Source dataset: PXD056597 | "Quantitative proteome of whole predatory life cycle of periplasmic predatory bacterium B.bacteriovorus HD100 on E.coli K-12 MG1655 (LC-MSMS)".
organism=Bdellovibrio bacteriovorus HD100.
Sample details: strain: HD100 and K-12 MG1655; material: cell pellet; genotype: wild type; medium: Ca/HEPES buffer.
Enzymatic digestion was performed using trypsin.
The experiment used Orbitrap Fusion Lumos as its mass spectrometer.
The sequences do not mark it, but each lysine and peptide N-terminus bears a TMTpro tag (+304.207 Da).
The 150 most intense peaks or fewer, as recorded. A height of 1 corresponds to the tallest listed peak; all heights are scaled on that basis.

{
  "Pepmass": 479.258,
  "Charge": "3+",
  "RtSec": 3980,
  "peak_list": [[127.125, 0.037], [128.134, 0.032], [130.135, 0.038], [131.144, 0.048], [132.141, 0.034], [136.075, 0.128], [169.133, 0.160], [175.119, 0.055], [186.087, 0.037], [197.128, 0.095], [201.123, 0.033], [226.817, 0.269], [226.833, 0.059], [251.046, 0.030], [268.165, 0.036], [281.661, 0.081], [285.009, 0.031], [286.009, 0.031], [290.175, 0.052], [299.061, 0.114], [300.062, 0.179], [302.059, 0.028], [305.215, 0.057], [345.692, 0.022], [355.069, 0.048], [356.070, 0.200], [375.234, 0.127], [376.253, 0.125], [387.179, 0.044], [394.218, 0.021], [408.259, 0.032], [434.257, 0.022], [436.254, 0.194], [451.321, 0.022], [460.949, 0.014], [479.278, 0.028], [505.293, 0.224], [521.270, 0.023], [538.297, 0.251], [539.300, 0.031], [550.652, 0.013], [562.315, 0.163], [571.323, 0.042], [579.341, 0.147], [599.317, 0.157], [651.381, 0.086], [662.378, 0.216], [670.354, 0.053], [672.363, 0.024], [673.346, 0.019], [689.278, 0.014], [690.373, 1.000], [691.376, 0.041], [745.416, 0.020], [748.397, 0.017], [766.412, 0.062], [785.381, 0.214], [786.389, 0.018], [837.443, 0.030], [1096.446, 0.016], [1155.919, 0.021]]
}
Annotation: 175.119 [y1+ +R] | 375.234 [y3+ +TV] | 538.297 [y4+ +Y] | 651.381 [y5+ +I] | 766.412 [y6+ +D] | 837.443 [y7+ +A] | 436.254 [b1+ +M] | 599.317 [b2+ +Y] | 670.354 [b3+ +A] | 785.381 [b4+ +D] | 521.270 [y4-NH3+] | 748.397 [y6-H2O+] | 408.259 [a1+] | 571.323 [a2+] | 136.075 [imm. Y] | 305.215 [cleaved tag] | 127.125 [reporter ion] | 128.134 [reporter ion] | 130.135 [reporter ion] | 131.144 [reporter ion] | 132.141 [reporter ion] | 539.300 [y4+ M+1] | 786.389 [b4+ M+1]
Best match: MYADIYTVR
Estimated confidence: confident, 99%
PTMs: only the fixed ones
Calculated monoisotopic mass: 1434.7502 Da
Bond coverage: 7 of 8
Taxon: Bdellovibrio bacteriovorus
Observed mass: 1434.752 Da
Residues whose order the peaks leave open: T7-V8